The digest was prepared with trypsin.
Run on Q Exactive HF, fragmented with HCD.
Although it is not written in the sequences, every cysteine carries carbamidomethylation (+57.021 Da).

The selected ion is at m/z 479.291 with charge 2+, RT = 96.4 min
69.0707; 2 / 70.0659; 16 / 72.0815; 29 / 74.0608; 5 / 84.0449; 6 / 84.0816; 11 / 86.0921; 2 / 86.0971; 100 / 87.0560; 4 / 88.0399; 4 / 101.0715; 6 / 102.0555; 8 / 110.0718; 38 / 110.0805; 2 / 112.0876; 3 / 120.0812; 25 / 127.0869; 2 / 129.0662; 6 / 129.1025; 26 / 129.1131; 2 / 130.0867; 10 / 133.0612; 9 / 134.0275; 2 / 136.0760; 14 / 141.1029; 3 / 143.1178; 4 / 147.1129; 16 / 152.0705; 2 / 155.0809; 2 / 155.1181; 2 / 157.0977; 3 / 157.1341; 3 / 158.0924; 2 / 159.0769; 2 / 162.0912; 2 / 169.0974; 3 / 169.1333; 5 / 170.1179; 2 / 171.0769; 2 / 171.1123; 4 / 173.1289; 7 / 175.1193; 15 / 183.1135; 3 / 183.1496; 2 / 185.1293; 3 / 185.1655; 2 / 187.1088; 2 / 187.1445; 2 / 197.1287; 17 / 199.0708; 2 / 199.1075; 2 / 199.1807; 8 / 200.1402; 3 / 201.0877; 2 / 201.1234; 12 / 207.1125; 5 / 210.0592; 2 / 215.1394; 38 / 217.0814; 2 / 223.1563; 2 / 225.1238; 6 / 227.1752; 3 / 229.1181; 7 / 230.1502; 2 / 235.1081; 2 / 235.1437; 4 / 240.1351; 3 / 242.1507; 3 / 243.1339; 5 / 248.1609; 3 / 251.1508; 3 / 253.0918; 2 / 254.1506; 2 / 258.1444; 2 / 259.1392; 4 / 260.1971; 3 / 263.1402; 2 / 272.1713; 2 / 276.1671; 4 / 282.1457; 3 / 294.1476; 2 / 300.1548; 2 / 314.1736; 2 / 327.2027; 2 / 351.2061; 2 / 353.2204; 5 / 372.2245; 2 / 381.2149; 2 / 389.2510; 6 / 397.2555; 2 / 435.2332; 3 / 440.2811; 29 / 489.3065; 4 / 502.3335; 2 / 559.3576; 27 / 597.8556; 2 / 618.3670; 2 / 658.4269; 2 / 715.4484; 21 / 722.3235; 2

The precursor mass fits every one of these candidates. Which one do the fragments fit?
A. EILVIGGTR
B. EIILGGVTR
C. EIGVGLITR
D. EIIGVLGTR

C, EIGVGLITR. b and y ions that find a matching peak: 4 for A, 4 for B, 9 for C and 4 for D.

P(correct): 0.99
Matched peaks: 72.08 is immonium V; 74.06 is immonium T; 84.04 is immonium E-H2O; 86.10 is immonium L/I; 102.06 is a(1); 112.09 is immonium R-NH3; 129.11 is immonium R; 158.09 is y(1)-NH3; 175.12 is y(1); 215.14 is a(2); 225.12 is b(2)-H2O; 243.13 is b(2); 259.14 is y(2)-NH3; 276.17 is y(2); 282.15 is b(3)-H2O; 300.15 is b(3); 327.20 is int. IGVG; 372.22 is y(3)-NH3; 381.21 is b(4)-H2O; 389.25 is y(3); 502.33 is y(4); 559.36 is y(5); 658.43 is y(6); 715.45 is y(7)